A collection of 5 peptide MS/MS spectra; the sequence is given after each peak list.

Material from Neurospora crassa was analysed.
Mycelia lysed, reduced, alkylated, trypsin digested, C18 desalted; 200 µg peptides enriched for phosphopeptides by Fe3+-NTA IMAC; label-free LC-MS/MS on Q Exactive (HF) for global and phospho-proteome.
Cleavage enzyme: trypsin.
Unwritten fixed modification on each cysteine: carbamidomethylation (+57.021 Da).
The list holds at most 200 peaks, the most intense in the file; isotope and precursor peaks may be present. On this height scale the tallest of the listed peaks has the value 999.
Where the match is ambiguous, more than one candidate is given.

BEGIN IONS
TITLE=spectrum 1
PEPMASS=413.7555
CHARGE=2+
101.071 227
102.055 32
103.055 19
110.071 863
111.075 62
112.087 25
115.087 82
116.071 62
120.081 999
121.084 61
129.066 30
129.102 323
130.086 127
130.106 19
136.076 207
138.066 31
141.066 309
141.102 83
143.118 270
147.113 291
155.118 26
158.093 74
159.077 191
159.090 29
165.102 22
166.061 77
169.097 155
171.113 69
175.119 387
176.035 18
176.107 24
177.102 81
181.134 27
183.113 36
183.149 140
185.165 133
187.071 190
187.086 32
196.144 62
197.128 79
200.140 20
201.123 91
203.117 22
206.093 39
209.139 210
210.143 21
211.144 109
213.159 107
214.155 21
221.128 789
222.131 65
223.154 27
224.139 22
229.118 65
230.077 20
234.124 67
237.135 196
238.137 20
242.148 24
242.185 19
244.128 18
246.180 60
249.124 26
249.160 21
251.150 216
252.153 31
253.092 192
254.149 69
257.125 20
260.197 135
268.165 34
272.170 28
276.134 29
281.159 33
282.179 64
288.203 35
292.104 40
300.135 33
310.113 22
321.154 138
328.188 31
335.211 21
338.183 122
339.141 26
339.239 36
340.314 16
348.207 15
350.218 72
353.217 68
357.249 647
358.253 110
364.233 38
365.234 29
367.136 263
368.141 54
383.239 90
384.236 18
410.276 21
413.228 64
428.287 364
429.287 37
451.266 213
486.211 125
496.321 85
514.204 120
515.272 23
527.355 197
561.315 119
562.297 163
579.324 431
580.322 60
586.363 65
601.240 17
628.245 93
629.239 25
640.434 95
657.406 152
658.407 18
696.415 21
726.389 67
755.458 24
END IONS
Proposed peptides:
  ADLVAPLK (firm, 99%)
Molecular formula: C38H67N9O11
Theoretical neutral mass: 825.4960 Da
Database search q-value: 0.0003
Interpreted peaks: y1-H2O 129.102 | y1-NH3 130.086 | y1-H2O+i 130.106 | y1 147.113 | a2 159.077 | b2 187.071 | y2-H2O 242.185 | y2 260.197 | y3-H2O 339.239 | y3 357.249 | y3+i 358.253 | y4-H2O 410.276 | y4 428.287 | y4+i 429.287 | y5 527.355 | y6 640.434 | y7 755.458

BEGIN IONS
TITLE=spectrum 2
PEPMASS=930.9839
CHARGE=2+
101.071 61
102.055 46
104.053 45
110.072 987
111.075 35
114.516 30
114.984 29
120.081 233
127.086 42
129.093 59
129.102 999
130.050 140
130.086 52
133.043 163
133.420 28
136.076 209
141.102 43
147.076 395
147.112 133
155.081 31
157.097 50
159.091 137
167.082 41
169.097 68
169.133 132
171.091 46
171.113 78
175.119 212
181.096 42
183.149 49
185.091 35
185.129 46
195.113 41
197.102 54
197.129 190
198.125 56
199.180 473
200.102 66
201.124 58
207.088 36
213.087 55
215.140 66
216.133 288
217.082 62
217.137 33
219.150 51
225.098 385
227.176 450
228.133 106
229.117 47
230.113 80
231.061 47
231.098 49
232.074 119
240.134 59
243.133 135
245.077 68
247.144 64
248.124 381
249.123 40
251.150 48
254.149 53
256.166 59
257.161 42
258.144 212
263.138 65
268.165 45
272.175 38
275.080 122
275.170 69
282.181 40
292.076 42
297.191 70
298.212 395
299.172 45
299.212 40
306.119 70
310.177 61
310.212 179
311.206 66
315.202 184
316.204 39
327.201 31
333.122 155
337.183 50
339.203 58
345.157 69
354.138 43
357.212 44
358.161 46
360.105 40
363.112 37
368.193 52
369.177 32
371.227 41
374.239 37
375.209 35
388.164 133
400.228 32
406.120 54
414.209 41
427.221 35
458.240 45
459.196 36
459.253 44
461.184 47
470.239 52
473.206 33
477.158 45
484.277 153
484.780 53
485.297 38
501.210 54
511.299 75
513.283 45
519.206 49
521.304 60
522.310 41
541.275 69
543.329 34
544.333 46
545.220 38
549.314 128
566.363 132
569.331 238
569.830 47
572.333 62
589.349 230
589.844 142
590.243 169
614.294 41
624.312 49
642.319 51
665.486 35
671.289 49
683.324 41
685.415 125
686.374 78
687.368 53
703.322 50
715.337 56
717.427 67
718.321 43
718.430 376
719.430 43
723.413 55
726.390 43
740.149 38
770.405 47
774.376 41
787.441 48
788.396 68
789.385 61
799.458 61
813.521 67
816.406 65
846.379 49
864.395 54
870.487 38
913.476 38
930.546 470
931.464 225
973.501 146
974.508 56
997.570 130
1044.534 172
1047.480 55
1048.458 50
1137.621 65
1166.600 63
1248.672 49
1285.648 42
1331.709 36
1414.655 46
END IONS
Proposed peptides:
  HSEFISYPIYLHVQK (good, 90%)
Molecular formula: C89H129N21O23
Theoretical neutral mass: 1859.9570 Da
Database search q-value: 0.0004
Interpreted peaks: imm Q 101.071 | imm E 102.055 | imm H 110.072 | imm H+i 111.075 | imm F 120.081 | y1-H2O 129.102 | y1-NH3 130.086 | imm Y 136.076 | y1 147.112 | a2 197.102 | b2-H2O 207.088 | b2 225.098 | y2-H2O 257.161 | y2-NH3 258.144 | y2 275.170 | b3 354.138 | y3-NH3 357.212 | y3 374.239 | b4 501.210 | y4 511.299 | int YLHV 513.283 | b5 614.294 | b6-H2O 683.324 | int PIYLHV 723.413 | y6-NH3 770.405 | y6 787.441 | b7-H2O 846.379 | b7 864.395 | y8 997.570

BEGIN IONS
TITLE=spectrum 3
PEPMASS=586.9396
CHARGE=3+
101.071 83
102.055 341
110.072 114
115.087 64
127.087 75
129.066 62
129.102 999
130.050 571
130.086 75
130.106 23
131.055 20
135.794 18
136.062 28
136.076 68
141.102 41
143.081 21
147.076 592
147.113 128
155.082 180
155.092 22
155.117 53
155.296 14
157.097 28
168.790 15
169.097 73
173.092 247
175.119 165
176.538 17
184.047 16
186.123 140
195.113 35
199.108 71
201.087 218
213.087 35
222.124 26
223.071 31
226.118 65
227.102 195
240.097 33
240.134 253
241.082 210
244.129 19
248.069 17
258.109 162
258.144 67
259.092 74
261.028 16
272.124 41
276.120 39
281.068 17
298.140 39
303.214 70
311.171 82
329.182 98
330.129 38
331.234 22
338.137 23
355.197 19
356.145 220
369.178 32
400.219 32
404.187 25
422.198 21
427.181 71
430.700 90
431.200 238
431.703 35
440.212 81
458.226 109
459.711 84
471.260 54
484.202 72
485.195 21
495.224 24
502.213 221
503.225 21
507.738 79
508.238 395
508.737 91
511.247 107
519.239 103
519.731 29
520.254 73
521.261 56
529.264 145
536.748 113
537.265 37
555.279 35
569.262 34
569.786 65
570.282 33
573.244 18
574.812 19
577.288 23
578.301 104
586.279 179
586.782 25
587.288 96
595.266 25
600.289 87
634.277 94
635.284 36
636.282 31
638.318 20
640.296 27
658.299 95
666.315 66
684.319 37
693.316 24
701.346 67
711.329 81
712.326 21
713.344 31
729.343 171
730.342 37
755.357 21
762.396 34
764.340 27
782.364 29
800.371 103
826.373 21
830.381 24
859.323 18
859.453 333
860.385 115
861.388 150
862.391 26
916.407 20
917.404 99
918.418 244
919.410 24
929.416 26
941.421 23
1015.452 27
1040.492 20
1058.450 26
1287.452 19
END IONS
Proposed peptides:
  AEEKAEAAEEKAPEEQ (firm, 99%)
Molecular formula: C72H115N19O32
Theoretical neutral mass: 1757.7956 Da
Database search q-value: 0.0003
Interpreted peaks: imm Q 101.071 | imm E 102.055 | y1-H2O 129.066 | y1-NH3 130.050 | y1-NH3+i 131.055 | y1 147.076 | a2 173.092 | b2 201.087 | y2-H2O 258.109 | y2-NH3 259.092 | int AEA 272.124 | y2 276.120 | int APE 298.140 | int EKA-H2O 311.171 | int EKA 329.182 | b3 330.129 | int PEE 356.145 | int KAEA 400.219 | int APEE 427.181 | b4-H2O 440.212 | b4 458.226 | y4-H2O 484.202 | y4-NH3 485.195 | y4 502.213 | b5-H2O 511.247 | b5 529.264 | y5 573.244 | b6-H2O 640.296 | b6 658.299 | y6-NH3 684.319 | y6 701.346 | b7-H2O 711.329 | b7-H2O+i 712.326 | b7 729.343 | b7+i 730.342 | b8-H2O 782.364 | b8 800.371 | y7 830.381 | b9 929.416 | y8-H2O 941.421 | b10 1058.450

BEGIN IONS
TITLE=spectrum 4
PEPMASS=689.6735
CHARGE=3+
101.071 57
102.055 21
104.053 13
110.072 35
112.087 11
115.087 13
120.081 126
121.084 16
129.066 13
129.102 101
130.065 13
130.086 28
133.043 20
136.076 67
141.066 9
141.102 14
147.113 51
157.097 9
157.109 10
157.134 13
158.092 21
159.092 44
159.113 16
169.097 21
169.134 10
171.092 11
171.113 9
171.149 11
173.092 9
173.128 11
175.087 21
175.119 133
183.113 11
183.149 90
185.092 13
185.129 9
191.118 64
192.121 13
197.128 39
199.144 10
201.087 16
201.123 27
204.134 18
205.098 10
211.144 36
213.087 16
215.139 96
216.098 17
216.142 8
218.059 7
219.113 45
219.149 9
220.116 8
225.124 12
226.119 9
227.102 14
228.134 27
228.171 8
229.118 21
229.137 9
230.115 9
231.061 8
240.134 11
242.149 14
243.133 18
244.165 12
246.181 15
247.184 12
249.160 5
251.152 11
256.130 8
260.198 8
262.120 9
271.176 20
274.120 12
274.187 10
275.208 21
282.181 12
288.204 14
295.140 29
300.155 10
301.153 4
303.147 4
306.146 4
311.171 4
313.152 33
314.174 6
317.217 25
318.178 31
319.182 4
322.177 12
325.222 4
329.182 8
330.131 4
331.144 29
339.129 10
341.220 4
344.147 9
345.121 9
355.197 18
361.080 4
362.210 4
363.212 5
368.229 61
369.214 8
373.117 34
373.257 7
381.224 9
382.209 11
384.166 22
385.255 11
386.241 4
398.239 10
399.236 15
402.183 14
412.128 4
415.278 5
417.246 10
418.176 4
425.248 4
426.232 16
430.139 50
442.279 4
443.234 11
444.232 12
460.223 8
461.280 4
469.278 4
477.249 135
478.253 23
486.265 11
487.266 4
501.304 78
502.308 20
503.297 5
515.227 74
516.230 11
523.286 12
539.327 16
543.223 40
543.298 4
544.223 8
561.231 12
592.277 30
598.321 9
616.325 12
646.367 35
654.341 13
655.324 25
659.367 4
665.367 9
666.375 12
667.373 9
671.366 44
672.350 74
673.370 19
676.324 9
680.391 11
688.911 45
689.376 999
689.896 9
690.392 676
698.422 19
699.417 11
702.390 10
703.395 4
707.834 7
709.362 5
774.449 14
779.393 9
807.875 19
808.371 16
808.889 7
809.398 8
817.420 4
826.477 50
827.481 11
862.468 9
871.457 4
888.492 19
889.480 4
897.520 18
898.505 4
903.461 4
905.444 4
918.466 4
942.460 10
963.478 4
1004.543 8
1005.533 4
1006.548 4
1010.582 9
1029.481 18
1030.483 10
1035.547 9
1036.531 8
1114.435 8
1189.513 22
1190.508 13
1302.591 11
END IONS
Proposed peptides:
  ELPLPSQICSYYDPEKK (firm, 99%)
Molecular formula: C93H143N21O30S
Theoretical neutral mass: 2066.0030 Da
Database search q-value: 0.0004
Interpreted peaks: imm Q 101.071 | a1 102.055 | y1-H2O 129.102 | y1-NH3 130.086 | imm C(cam) 133.043 | imm Y 136.076 | y1 147.113 | a2 215.139 | a2+i 216.142 | b2-H2O 225.124 | y4-H2O(2+) 242.149 | b2 243.133 | y4(2+) 251.152 | y2 275.208 | y5-NH3(2+) 300.155 | b3-H2O 322.177 | y3-H2O 386.241 | y4 501.304 | y4+i 502.308 | y5-H2O 598.321 | y5 616.325 | y6 779.393 | y13(2+) 807.875 | y13(2+)+i 808.371 | y7 942.460 | y8 1029.481 | y8+i 1030.483 | y9 1189.513 | y9+i 1190.508 | y10 1302.591

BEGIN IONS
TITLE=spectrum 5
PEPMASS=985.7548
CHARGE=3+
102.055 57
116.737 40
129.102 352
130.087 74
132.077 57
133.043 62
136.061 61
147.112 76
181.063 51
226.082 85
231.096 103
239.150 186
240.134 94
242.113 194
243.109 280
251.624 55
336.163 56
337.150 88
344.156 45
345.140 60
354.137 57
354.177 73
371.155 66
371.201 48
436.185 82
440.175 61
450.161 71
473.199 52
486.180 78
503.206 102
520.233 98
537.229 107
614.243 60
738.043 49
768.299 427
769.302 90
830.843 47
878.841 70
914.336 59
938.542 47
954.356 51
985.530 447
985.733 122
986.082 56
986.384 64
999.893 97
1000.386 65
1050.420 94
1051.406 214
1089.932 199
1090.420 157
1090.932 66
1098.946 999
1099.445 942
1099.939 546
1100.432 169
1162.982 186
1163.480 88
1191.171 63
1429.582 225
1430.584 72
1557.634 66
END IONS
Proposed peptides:
  ASTENQKPTGNACACGTRPADACTCEK (good, 90%)
Molecular formula: C113H187N39O46S4
Theoretical neutral mass: 2954.2375 Da
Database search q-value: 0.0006
Interpreted peaks: imm E 102.055 | y1-H2O 129.102 | y1-NH3 130.087 | imm C(cam) 133.043 | y1 147.112 | int TE 231.096 | b3-H2O 242.113 | int NQ 243.109 | int TGNA 344.156 | int TEN 345.140 | b4-H2O 371.155 | int NQK 371.201 | y3 436.185 | int TENQ 473.199 | b5-NH3 486.180 | b5 503.206 | y4 537.229 | b6-NH3 614.243 | y6 768.299 | y6+i 769.302 | y15(2+) 878.841 | y8 954.356 | y18(2+) 999.893 | y18(2+)+i 1000.386 | y19(2+) 1050.420 | y9 1051.406 | y20-H2O(2+) 1089.932 | y20-NH3(2+) 1090.420 | y20(2+) 1098.946 | y20(2+)+i 1099.445 | y20(2+)+2i 1099.939 | y20(2+)+3i 1100.432 | y21(2+) 1162.982 | y21(2+)+i 1163.480